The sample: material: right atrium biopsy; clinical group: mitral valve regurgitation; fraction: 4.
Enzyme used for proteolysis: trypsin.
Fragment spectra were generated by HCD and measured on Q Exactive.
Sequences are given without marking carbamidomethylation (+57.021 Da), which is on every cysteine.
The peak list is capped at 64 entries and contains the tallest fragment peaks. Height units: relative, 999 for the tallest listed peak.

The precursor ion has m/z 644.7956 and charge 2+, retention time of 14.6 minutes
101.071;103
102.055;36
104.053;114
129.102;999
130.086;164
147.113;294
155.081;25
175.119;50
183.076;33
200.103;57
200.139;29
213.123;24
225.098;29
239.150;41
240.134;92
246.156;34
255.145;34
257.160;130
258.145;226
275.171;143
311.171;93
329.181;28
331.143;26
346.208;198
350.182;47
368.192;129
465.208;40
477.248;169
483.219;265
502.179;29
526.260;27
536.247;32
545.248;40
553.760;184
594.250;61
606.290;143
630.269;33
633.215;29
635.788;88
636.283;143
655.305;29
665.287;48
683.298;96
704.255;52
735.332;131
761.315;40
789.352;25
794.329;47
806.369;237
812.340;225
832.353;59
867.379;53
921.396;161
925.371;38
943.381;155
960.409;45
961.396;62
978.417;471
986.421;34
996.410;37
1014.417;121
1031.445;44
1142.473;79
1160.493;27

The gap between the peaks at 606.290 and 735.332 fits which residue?
The residue mass of glutamate (E) is 129.043, which matches the gap of 129.042.

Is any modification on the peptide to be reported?
Yes, modified as follows: cyclisation to pyroglutamate on the N-terminus.

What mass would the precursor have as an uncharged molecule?
It comes to 1287.577 Da, via (m/z − 1.00728) × 2.

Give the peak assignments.
147.113  y1
275.171  y2
346.208  y3
477.248  y4
606.290  y5
735.332  y6
806.369  y7
921.396  y8
978.417  y9
553.760  y10²⁺
183.076  b2
311.171  b3
368.192  b4
483.219  b5
683.298  b7
812.340  b8
943.381  b9
1014.417  b10
1142.473  b11
129.102  y1-H2O
130.086  y1-NH3
257.160  y2-H2O
258.145  y2-NH3
329.181  y3-NH3
960.409  y9-H2O
961.396  y9-NH3
545.248  y10-NH3²⁺
350.182  b4-H2O
465.208  b5-H2O
536.247  b6-H2O
665.287  b7-H2O
794.329  b8-H2O
925.371  b9-H2O
996.410  b10-H2O
155.081  a2
655.305  a7
986.421  a10
635.788  precursor-H2O²⁺
636.283  precursor-NH3²⁺
200.103  internal AQ
200.139  internal AK
331.143  internal MAQ
101.071  imm Q
102.055  imm E
104.053  imm M

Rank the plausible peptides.
[Gln->pyro-Glu]-QAKGDAEEMAQK
Match confidence: high, 99%
Not ruled out: none in contention